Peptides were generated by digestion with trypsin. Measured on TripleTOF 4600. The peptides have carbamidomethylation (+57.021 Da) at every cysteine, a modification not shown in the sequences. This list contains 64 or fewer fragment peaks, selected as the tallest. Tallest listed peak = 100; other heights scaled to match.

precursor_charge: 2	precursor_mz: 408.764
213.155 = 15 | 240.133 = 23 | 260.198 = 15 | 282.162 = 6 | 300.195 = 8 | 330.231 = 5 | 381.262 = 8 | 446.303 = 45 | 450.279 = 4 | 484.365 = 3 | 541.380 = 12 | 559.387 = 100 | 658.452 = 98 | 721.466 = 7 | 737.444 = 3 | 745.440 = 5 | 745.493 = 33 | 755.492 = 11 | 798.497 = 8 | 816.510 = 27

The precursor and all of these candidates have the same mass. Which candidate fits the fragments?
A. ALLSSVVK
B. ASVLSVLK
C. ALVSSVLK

(B)
For the b and y ions, the match counts are 1 for A, 5 for B and 3 for C.

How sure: very strong
Assigned peaks: {"559.39": "y5", "658.45": "y6", "446.30": "y4", "745.49": "y7", "240.13": "b3-H2O", "260.20": "y2", "541.38": "y5-H2O", "300.20": "int(SVL)"}